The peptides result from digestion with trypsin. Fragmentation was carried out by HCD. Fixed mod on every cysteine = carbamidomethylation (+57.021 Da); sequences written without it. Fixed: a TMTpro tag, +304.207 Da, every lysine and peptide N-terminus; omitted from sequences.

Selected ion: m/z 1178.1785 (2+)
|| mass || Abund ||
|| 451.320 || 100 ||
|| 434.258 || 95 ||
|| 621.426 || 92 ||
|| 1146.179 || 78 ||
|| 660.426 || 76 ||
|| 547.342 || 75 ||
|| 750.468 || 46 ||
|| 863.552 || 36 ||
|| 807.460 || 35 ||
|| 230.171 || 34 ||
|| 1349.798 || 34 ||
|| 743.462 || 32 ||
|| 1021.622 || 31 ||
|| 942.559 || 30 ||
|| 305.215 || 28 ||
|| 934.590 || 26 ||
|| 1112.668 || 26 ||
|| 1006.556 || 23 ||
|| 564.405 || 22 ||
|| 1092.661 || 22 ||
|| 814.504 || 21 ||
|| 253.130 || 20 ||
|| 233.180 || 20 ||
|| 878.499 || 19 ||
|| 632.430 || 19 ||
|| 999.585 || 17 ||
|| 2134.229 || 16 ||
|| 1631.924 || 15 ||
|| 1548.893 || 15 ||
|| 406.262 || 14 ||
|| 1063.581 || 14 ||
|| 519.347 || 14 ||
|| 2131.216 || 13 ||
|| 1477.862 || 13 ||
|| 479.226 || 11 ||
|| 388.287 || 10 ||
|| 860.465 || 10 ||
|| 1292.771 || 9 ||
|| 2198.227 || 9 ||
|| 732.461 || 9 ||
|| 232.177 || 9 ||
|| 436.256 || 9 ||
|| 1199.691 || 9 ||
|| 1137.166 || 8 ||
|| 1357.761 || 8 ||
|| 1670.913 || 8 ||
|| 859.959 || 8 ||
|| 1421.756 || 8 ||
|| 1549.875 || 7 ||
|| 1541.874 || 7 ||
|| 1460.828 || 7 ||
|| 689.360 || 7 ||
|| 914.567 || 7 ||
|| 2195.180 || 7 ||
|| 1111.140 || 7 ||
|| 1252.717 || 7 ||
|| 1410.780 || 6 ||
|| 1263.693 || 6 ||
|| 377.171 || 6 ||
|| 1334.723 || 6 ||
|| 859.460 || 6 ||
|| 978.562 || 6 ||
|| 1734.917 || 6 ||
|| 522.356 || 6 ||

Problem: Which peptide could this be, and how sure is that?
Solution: ELLM(ox)AQGLSASALEGLK (0.99)

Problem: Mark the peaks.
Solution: 451.32 y1, 434.26 b1, 621.43 y3, 1146.18 prec-CH4SO^2, 660.43 b3, 547.34 b2, 750.47 y4, 863.55 y5, 807.46 b4, 1349.80 y11, 743.46 b4-CH4SO, 1021.62 y7, 942.56 b6-CH4SO, 305.22 intact tag, 934.59 y6, 1112.67 b8-CH4SO, 1006.56 b6, 564.41 y2, 1092.66 y8, 814.50 b5-CH4SO, 878.50 b5, 632.43 a3, 999.59 b7-CH4SO, 1631.92 y14-CH4SO, 1548.89 y13, 406.26 a1, 1063.58 b7, 519.35 a2, 1477.86 y12, 1292.77 y10, 732.46 y4-H2O, 1199.69 b9-CH4SO, 1357.76 b11-CH4SO, 1421.76 b11, 1460.83 y12-NH3, 1263.69 b9, 1334.72 b10, 978.56 a6, 1734.92 b14

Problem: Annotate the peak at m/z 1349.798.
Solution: The identity of the m/z 1349.798 peak is y11: the last 11 residues (GLSASALEGLK), charge 1+.